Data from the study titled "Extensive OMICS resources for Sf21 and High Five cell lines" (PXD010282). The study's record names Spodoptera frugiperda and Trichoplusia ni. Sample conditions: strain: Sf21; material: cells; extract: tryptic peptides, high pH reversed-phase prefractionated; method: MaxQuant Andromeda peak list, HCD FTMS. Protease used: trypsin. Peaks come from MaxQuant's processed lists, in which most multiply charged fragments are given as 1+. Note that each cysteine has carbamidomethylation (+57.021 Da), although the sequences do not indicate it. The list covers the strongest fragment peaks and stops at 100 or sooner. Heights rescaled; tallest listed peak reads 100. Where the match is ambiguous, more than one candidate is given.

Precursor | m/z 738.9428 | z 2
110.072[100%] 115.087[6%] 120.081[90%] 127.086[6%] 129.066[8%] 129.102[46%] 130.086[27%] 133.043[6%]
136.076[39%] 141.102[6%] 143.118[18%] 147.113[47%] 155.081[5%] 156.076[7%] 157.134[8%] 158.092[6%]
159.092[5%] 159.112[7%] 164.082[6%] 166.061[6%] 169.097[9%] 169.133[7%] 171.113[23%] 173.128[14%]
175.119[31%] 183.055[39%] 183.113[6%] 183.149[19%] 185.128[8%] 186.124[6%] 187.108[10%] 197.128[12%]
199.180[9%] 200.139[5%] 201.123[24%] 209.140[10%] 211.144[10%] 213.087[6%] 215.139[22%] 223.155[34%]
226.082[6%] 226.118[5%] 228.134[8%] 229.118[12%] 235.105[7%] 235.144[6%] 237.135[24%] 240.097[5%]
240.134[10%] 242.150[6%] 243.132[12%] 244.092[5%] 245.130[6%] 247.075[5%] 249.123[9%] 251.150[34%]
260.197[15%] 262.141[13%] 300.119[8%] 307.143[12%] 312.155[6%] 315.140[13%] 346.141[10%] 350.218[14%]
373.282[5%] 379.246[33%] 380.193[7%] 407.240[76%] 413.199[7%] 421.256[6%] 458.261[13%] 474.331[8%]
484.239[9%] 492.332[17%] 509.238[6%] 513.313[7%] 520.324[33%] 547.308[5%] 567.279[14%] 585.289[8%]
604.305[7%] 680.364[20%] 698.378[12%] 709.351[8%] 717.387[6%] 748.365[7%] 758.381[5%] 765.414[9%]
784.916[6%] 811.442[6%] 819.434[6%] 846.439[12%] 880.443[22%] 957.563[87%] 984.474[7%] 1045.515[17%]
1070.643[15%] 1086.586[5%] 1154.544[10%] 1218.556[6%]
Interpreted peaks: 110.072 immonium H, 129.102 y1-H2O, 130.086 y1-NH3, 143.118 a2, 147.113 y1, 171.113 b2, 260.197 y2, 300.119 internal-PSD, 350.218 internal-VHI, 373.282 y3, 379.246 a4, 407.240 b4, 474.331 y4, 484.239 internal-PSDLA, 492.332 a5, 520.324 b5, 585.289 internal-PSDLAT, 819.434 b8, 957.563 y9, 1070.643 y10, 1086.586 b11-H2O
Best hit: AVVHIPSDLATLLK (confidence 0.99)
Modifications: none
Molecular formula: C68H117N17O19
Monoisotopic mass: 1475.8712 Da
Share of listed intensity explained: 39%
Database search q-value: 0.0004